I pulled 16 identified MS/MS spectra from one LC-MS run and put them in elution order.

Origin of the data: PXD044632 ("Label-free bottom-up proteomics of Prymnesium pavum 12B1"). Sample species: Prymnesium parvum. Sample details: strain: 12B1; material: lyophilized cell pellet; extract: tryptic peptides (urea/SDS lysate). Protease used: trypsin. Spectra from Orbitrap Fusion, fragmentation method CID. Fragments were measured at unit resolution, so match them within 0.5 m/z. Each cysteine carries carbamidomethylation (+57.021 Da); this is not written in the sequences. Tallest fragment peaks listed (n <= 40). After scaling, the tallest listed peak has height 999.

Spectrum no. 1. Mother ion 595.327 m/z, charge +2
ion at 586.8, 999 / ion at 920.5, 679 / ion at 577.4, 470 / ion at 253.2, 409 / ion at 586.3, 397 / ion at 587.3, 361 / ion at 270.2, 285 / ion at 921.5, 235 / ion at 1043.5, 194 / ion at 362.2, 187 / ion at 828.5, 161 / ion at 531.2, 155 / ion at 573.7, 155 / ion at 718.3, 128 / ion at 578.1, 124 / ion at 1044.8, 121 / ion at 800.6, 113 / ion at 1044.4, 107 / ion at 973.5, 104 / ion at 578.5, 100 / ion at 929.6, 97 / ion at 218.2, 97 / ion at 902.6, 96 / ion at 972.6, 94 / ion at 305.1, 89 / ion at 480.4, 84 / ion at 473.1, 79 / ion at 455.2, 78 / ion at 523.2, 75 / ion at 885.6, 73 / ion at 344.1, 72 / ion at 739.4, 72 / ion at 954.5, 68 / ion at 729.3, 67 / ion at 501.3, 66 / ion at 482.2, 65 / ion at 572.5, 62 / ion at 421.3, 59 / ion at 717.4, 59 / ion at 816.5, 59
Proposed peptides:
- LRPSTSSVGSAK: near certain, 99%
Peak labels:
218.2 → y2
253.2 → b2-17
270.2 → b2
305.1 → y3
344.1 → y4-18
362.2 → y4
586.8 → prec-18(2+)
718.3 → y8-18
729.3 → b7
828.5 → b8
885.6 → b9
902.6 → y10-18
920.5 → y10
921.5 → y10 13C
954.5 → b10-18
972.6 → b10
1043.5 → b11
1044.4 → b11 13C

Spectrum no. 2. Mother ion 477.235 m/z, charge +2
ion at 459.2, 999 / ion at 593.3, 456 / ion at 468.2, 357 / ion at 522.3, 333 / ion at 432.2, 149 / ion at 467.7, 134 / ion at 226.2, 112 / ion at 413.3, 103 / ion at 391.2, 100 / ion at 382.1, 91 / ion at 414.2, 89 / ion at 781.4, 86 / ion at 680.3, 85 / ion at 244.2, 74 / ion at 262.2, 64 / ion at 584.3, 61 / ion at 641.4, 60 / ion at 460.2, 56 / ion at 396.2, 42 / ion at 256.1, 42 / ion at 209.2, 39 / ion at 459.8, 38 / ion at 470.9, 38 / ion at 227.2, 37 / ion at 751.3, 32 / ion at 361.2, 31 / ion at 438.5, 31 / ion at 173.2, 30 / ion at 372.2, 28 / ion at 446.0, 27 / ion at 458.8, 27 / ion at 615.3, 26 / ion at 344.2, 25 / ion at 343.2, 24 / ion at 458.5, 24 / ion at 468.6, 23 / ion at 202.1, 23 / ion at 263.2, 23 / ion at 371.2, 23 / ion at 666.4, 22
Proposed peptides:
- ATTSAPYSR: near certain, 99%
Peak labels:
173.2 → b2
244.2 → y2-18
256.1 → b3-18
262.2 → y2
343.2 → b4-18
361.2 → b4
382.1 → y7-18(2+)
391.2 → y7(2+)
432.2 → b5
468.2 → prec-18(2+)
522.3 → y4
593.3 → y5
680.3 → y6
781.4 → y7

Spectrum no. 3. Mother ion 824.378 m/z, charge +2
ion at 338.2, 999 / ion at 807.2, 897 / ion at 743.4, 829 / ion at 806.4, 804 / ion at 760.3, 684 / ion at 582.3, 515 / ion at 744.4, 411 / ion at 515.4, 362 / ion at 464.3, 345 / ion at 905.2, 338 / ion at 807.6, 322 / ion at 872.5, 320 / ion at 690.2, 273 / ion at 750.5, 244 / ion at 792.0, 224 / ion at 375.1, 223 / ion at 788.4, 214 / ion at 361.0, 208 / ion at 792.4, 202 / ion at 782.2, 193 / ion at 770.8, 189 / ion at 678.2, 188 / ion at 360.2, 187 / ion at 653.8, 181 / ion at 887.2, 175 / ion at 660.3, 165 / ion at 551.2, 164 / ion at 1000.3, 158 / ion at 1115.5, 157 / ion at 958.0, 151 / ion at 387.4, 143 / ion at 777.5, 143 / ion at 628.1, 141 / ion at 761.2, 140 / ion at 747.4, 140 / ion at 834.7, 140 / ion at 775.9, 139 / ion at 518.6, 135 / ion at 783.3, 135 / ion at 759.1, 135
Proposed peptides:
- TTATSADGAEPQSAGAGR: very likely, 90%
Peak labels:
360.2 → y4
375.1 → b4
515.4 → b6-18
743.4 → y8
744.4 → y8 13C
872.5 → y9
887.2 → b10-18
905.2 → b10
1000.3 → y11
1115.5 → y12

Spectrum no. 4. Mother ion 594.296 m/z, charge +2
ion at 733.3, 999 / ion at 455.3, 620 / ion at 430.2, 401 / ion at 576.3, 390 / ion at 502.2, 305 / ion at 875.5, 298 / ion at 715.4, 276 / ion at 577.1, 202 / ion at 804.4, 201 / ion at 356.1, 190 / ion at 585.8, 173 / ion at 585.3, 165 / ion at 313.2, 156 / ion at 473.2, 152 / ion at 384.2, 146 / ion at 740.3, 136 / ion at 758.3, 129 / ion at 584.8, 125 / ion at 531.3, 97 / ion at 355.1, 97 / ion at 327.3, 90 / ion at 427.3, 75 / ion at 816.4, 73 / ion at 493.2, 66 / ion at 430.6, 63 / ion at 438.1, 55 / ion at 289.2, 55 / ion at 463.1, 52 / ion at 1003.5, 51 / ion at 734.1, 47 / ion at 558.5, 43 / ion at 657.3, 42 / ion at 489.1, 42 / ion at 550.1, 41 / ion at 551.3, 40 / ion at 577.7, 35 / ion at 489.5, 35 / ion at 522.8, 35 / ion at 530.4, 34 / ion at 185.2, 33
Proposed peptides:
- AIQAAPDTSDAK: very likely, 90%
Peak labels:
185.2 → b2
313.2 → b3
384.2 → b4
427.3 → a5
455.3 → b5
493.2 → y10-18(2+)
502.2 → y10(2+)
585.3 → prec-18(2+)
715.4 → y7-18
733.3 → y7
804.4 → y8
875.5 → y9
1003.5 → y10

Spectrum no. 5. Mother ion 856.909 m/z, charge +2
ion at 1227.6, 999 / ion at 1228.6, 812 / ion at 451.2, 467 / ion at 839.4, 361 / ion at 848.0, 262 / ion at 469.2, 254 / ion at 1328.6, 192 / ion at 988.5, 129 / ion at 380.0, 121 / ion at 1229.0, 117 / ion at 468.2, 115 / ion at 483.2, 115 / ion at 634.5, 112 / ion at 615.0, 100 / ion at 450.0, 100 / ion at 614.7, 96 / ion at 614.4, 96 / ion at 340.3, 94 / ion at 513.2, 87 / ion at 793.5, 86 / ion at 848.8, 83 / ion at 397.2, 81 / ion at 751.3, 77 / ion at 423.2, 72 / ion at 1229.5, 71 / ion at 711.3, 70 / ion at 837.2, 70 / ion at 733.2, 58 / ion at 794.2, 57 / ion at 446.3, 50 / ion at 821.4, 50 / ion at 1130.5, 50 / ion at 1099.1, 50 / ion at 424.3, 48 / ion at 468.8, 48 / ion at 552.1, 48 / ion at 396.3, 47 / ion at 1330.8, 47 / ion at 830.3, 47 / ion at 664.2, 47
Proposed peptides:
- ANGAATPPPAASASTDASR: very likely, 90%
Peak labels:
468.2 → b6-18
468.8 → y10(2+)
469.2 → b6-17
614.7 → y13(2+)
794.2 → y8
821.4 → y18(2+)
830.3 → b10-18
848.0 → prec-18(2+)
988.5 → b12-18
1130.5 → y12
1227.6 → y13
1228.6 → y13 13C
1328.6 → y14

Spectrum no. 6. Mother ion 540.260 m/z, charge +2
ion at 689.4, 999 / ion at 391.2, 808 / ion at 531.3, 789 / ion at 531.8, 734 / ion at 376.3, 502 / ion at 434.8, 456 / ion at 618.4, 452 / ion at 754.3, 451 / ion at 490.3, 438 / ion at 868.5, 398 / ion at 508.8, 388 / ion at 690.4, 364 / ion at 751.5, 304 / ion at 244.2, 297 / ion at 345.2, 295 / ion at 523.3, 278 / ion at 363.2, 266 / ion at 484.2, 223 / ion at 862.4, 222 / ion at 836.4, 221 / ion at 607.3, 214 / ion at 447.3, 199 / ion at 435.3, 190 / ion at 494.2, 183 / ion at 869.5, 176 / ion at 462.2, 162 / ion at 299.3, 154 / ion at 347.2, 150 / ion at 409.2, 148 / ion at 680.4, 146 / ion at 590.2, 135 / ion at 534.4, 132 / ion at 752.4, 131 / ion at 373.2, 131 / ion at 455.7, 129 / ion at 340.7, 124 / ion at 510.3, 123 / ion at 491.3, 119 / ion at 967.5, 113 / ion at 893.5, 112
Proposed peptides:
- ADGFAQVM[Oxidation]PK: near certain, 99%
Peak labels:
244.2 → y2 or b3
345.2 → y6(2+)
363.2 → a4
373.2 → b4-18
391.2 → y3 or b4
447.3 → y8(2+)
462.2 → b5
490.3 → y4
491.3 → y4 13C
531.3 → prec-18(2+)
590.2 → b6
618.4 → y5
689.4 → y6
690.4 → y6 13C
836.4 → b8 or y7
893.5 → y8

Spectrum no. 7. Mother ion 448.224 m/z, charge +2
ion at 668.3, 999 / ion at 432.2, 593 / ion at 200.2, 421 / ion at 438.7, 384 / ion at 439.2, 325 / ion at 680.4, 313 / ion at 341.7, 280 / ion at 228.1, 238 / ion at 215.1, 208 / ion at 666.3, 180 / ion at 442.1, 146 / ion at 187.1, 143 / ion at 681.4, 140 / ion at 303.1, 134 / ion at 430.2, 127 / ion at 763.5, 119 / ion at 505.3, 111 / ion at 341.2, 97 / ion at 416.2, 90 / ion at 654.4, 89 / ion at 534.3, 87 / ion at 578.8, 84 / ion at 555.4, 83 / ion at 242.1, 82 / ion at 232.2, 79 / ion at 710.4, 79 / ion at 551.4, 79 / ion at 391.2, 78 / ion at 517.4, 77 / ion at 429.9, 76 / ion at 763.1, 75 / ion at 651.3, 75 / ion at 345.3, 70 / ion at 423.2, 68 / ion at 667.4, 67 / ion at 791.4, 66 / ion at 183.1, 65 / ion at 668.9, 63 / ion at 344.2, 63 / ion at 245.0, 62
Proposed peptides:
- NIYCIGR: near certain, 98%
Peak labels:
200.2 → a2
215.1 → y2-17
228.1 → b2
232.2 → y2
345.3 → y3
391.2 → b3
439.2 → prec-18(2+)
505.3 → y4
534.3 → b4-17
551.4 → b4
651.3 → y5-17
668.3 → y5

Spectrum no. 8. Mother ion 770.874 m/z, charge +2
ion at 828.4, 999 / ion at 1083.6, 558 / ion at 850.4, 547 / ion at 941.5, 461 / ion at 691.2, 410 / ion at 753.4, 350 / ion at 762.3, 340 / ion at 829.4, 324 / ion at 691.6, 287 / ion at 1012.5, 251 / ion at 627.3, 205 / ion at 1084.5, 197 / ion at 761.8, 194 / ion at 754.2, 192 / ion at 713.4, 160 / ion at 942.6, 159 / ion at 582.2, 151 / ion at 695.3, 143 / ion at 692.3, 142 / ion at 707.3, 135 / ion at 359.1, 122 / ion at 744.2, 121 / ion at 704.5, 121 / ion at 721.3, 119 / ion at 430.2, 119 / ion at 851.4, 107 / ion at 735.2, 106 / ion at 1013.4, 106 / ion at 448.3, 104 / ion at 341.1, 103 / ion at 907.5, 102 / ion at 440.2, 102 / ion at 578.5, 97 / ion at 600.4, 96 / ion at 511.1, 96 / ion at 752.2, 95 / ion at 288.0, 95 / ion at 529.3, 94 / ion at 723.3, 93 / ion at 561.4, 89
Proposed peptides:
- TADAVAALHGGECLR: near certain, 99%
Peak labels:
341.1 → b4-18
359.1 → b4
430.2 → a5 or y3-18
440.2 → b5-18
448.3 → y3
529.3 → b6
582.2 → b7-18
600.4 → b7
627.3 → y12(2+) or b13(2+)
691.2 → y6
695.3 → b8-18
713.4 → b8
762.3 → prec-18(2+)
828.4 → y7
829.4 → y7 13C
850.4 → b9
851.4 → b9 13C
907.5 → b10
941.5 → y8
942.6 → y8 13C
1012.5 → y9
1013.4 → y9 13C
1083.6 → y10
1084.5 → y10 13C

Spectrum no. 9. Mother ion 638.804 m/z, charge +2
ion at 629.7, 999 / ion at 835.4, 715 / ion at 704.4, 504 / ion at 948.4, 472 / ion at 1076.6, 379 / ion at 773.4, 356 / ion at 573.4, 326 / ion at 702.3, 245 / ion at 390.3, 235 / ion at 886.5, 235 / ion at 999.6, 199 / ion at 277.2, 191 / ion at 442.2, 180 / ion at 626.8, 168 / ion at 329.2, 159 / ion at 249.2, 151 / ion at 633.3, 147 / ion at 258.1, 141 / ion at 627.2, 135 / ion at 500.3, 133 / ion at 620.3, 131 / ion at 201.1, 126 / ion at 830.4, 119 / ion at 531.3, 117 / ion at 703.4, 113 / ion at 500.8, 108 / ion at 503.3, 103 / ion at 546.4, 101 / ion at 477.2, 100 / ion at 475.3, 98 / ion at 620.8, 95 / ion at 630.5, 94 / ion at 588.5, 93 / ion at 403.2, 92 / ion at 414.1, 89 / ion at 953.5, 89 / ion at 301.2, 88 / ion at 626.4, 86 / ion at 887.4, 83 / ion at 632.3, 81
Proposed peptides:
- AEGALMADELEK: near certain, 99%
Peak labels:
201.1 → b2
258.1 → b3
301.2 → a4
329.2 → b4
442.2 → b5
500.3 → y4-18
573.4 → b6
626.4 → b7-18
629.7 → prec-18(2+)
633.3 → y5
704.4 → y6
835.4 → y7
948.4 → y8
1076.6 → y10

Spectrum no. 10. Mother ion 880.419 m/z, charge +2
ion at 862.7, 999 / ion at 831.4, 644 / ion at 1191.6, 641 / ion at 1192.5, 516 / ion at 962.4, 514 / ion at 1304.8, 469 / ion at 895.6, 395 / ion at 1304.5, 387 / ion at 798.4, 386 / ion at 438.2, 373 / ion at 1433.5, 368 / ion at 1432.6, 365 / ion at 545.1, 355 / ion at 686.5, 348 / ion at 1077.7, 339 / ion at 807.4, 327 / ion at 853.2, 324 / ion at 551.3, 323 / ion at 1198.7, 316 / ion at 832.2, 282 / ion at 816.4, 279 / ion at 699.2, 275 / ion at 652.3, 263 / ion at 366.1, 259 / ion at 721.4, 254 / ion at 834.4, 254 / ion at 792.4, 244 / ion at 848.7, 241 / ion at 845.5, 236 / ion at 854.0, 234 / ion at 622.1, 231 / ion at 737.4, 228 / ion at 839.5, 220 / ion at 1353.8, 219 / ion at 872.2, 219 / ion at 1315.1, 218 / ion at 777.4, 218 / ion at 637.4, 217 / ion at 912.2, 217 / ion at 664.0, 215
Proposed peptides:
- NGGVGALNDMGTQEAAVR: very likely, 90%
Peak labels:
438.2 → b6-18
545.1 → y5
551.3 → b7-18
798.4 → b9
831.4 → y8
872.2 → prec-17(2+)
962.4 → y9
1077.7 → y10
1191.6 → y11
1192.5 → y11 13C
1304.8 → y12
1432.6 → y14
1433.5 → y14 13C

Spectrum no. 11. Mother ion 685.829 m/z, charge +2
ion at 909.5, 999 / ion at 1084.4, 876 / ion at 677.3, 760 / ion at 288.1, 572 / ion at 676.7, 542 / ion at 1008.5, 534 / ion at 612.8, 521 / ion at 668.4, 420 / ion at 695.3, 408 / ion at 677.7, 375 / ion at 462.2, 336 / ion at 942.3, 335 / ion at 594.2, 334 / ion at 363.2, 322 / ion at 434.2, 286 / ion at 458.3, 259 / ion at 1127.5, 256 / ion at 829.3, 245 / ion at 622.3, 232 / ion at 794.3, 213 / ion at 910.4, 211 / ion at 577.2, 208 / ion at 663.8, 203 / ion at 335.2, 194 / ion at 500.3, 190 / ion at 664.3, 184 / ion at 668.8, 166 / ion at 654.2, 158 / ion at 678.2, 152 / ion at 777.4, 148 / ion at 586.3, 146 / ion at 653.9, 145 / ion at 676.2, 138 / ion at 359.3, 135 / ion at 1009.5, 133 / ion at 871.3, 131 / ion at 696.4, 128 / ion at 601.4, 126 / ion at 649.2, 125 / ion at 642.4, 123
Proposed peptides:
- AGAYVDVTNFEGK: near certain, 99%
Peak labels:
335.2 → a4
363.2 → b4
434.2 → a5
462.2 → b5
586.3 → y10(2+)
594.2 → y5
676.7 → prec-18(2+)
695.3 → y6
696.4 → y6 13C
777.4 → b8
794.3 → y7
909.5 → y8
910.4 → y8 13C
1008.5 → y9
1009.5 → y9 13C

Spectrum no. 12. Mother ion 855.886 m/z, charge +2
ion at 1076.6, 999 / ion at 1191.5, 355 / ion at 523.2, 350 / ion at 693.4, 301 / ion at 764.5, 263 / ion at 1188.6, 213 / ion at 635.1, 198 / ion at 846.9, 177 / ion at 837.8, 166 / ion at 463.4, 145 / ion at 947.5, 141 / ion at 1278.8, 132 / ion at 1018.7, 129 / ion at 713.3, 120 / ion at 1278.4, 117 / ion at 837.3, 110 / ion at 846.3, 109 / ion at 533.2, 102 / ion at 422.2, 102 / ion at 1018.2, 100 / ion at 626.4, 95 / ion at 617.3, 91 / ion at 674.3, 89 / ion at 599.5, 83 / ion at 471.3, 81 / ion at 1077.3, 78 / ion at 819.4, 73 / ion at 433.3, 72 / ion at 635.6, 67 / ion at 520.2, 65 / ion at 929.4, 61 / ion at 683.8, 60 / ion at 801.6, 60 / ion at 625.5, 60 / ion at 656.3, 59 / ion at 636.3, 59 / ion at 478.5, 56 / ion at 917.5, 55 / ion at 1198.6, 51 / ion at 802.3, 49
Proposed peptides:
- GDIFSDPSQAGLTCSR: near certain, 99%
Peak labels:
422.2 → y3
433.3 → b4
520.2 → b5
523.2 → y4
617.3 → b6-18
635.1 → b6
693.4 → y6
713.3 → y13(2+)
764.5 → y7
802.3 → b8-17
819.4 → b8
846.9 → prec-18(2+)
929.4 → b9-18
947.5 → b9
1018.7 → b10
1076.6 → y10
1188.6 → b12
1191.5 → y11
1278.8 → y12

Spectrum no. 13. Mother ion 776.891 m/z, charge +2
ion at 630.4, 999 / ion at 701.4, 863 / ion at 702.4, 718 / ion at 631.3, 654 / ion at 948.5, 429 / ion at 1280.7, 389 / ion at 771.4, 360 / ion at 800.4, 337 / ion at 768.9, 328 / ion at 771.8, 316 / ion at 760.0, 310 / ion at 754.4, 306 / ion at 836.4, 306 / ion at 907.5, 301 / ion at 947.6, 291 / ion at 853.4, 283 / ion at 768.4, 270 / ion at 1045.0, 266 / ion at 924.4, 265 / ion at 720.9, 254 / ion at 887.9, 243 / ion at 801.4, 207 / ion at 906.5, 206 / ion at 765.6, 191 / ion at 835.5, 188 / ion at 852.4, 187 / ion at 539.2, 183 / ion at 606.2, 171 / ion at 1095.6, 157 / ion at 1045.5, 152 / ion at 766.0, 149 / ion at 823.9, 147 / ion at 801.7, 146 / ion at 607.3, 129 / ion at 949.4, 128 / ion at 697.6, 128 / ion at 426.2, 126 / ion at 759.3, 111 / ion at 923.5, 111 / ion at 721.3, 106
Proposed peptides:
- ICANFFVAPGTDLK: very likely, 90%
Peak labels:
606.2 → b5
630.4 → y6
701.4 → y7
800.4 → y8
801.4 → y8 13C
835.5 → b7-17
852.4 → b7
906.5 → b8-17
923.5 → b8
947.6 → y9

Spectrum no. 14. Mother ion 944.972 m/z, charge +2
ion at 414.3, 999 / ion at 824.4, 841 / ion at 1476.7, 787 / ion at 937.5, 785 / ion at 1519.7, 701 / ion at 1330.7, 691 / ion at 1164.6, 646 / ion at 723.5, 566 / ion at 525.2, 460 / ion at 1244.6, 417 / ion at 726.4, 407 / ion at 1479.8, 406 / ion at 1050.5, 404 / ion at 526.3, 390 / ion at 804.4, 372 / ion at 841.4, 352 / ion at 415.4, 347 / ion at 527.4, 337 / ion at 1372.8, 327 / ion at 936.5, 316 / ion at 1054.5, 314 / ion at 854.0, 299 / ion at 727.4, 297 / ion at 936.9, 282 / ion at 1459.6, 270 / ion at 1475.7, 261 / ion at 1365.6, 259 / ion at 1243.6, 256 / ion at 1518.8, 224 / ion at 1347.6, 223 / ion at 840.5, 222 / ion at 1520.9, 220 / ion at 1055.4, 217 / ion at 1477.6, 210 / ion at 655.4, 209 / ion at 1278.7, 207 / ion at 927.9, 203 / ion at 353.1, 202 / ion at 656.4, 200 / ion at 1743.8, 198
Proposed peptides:
- SPSVFQCDELAQLPAVK: very likely, 90%
Peak labels:
353.1 → b4-18
414.3 → y4
415.4 → y4 13C
655.4 → y6
726.4 → y7
936.5 → prec-18(2+)
936.9 → prec-17(2+)
1050.5 → b9
1243.6 → y11
1475.7 → b13
1518.8 → y13

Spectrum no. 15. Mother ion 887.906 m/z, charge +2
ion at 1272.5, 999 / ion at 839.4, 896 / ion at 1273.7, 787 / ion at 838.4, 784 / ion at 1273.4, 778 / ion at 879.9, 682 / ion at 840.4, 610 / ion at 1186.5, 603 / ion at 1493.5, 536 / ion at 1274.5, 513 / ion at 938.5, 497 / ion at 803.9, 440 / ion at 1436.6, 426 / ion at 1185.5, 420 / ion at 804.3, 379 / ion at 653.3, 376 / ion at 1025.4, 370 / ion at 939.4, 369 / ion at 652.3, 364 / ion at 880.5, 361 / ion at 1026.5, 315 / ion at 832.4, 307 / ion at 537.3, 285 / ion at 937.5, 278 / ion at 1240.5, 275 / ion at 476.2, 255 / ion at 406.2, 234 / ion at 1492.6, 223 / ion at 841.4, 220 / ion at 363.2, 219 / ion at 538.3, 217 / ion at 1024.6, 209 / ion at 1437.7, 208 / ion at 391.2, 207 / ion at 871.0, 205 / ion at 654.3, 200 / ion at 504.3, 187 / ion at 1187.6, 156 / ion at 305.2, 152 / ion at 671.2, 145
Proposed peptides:
- IGLGYSCSVWDMTSAK: very likely, 90%
Peak labels:
305.2 → y3
406.2 → y4
476.2 → a5
504.3 → b5
537.3 → y5
652.3 → y6
838.4 → y7 or b8
937.5 → y8 or b9
1024.6 → y9

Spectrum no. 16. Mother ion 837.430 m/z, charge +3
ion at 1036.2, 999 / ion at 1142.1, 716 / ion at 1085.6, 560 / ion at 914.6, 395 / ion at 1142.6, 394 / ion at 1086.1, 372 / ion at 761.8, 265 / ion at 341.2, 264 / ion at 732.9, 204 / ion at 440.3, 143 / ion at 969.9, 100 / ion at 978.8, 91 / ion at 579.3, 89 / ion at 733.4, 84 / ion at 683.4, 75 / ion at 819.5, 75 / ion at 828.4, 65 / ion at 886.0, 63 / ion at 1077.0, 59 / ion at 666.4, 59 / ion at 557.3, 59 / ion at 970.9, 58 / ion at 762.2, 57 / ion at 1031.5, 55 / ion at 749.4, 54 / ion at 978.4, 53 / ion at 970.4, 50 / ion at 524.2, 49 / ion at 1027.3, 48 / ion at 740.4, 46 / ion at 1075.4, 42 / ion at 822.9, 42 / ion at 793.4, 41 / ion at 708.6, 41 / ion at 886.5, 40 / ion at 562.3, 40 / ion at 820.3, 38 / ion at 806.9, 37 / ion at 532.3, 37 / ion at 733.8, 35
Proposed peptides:
- NILVDQGSADNFLSTQLHPEALK: near certain, 99%
Peak labels:
341.2 → b3
440.3 → b4
557.3 → y5
666.4 → b6-17
683.4 → b6
740.4 → b7
749.4 → y13(2+)
761.8 → y21(3+)
806.9 → y14(2+)
886.0 → y16(2+)
914.6 → y17(2+)
969.9 → y18-17(2+) or y18-18(2+)
978.8 → y18(2+)
1036.2 → y19(2+)
1085.6 → y20(2+)
1142.1 → y21(2+)